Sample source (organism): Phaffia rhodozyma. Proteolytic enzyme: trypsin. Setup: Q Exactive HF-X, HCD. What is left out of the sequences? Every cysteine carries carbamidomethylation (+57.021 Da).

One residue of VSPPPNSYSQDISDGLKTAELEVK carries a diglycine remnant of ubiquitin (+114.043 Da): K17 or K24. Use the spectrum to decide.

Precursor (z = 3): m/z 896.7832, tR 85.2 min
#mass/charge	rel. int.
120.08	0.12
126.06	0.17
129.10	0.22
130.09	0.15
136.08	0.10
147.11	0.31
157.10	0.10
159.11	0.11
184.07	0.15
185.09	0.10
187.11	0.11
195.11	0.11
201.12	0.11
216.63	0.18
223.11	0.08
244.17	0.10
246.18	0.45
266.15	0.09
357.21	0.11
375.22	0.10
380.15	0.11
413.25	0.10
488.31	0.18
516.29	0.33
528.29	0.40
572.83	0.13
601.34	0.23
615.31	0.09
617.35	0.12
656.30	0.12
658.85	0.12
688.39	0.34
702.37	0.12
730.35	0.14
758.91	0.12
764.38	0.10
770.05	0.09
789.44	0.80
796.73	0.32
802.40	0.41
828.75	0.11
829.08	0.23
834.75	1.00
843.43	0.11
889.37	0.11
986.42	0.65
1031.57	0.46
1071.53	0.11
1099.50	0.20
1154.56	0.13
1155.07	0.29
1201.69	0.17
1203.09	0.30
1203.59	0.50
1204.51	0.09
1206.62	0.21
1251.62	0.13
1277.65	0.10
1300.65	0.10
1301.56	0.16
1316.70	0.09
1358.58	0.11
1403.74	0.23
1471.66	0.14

The site is K17, and the peptide is written VSPPPNSYSQDISDGLK(gg)TAELEVK. Take y2 at 246.18, y6 at 688.39 and y7 at 789.44: this evidence fits K17 and not K24.

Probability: 0.99
Peak annotations:
129.10	y1-H2O
130.09	y1-NH3
136.08	Imm-Y
147.11	y1
157.10	int(SP-CO)
159.11	a2
185.09	int(SP)
187.11	b2
195.11	int(PP)
201.12	int(IS)
246.18	y2
266.15	b3-H2O
357.21	y3-H2O
375.22	y3
413.25	int(GLK(gg))
488.31	y4
516.29	y8^2
572.83	y9^2
601.34	y10^2
617.35	y5
656.30	int(PPPNSY)
658.85	y11^2
688.39	y6
702.37	y12^2
758.91	y13^2
789.44	y7
802.40	y21^3
834.75	y22^3
1031.57	y8
1154.56	y20^2
1155.07	y20^2 M+1
1201.69	y10
1203.09	y21^2
1203.59	y21^2 M+1
1251.62	y22^2
1316.70	y11
1403.74	y12